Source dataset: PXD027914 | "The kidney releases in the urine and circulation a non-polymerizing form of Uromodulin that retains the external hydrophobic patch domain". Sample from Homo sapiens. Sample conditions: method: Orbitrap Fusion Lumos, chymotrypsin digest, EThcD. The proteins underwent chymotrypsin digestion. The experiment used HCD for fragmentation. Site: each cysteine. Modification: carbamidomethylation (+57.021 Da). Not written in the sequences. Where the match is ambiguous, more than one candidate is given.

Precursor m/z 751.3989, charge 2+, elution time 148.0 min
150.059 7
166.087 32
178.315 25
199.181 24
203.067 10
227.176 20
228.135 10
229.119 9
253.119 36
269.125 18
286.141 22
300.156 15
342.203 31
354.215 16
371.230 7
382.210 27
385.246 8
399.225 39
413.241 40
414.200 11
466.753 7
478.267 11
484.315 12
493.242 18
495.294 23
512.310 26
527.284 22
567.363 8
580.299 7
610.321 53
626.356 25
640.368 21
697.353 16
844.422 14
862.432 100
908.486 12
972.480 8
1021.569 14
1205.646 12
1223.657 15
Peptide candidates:
1) IIDAVQPGNILDSF (very high, 99%)
Modified residues: none | Chemical formula: C68H108N16O22 | Error: +0.6 ppm | Backbone bonds with an ion: 9 of 13 | Protein match: C-Jun-amino-terminal kinase-interacting protein 4 (SPAG9, O60271)
Peak annotations:
150.059 7 n/a
166.087 32 y1
178.315 25 n/a
199.181 24 a2
203.067 10 internal-DS
227.176 20 b2
228.135 10 internal-VQ
229.119 9 internal-ID
253.119 36 y2
269.125 18 internal-PGN
286.141 22 internal-DAV
300.156 15 internal-IDA
342.203 31 b3
354.215 16 n/a
371.230 7 n/a
382.210 27 internal-VQPG
385.246 8 a4
399.225 39 internal-IDAV
413.241 40 b4
414.200 11 internal-DAVQ
466.753 7 n/a
478.267 11 n/a
484.315 12 a5
493.242 18 n/a
495.294 23 internal-PGNIL
512.310 26 b5
527.284 22 n/a
567.363 8 n/a
580.299 7 n/a
610.321 53 internal-PGNILD
626.356 25 n/a
640.368 21 b6
697.353 16 n/a
844.422 14 y8-H2O
862.432 100 y8
908.486 12 b9
972.480 8 y9-H2O
1021.569 14 b10
1205.646 12 n/a
1223.657 15 n/a